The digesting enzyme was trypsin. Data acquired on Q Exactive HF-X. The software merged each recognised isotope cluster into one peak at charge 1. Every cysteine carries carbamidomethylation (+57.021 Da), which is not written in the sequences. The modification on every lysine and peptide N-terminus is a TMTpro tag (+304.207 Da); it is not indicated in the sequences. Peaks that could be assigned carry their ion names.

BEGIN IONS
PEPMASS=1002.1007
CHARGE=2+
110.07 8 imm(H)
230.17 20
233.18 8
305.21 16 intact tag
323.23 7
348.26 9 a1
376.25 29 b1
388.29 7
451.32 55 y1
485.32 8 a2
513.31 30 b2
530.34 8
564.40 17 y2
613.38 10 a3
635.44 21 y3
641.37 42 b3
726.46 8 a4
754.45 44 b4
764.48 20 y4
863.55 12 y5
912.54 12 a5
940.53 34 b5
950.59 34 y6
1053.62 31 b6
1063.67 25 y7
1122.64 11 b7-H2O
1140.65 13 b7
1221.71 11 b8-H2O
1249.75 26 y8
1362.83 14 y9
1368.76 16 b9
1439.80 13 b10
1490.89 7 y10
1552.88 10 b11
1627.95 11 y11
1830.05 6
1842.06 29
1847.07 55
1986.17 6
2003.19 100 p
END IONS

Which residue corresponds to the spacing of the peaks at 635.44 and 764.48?
Difference 129.04, in line with glutamate (E) (residue mass 129.04).

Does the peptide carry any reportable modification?
No, there is none to report.

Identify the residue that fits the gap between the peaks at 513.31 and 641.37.
The two peaks differ by 128.06; this matches glutamine (Q), residue mass 128.06.

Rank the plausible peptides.
AHQLWLSVEALK
Confidence: confident

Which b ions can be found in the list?
b1, b2, b3, b4, b5, b6, b7, b9, b10 and b11.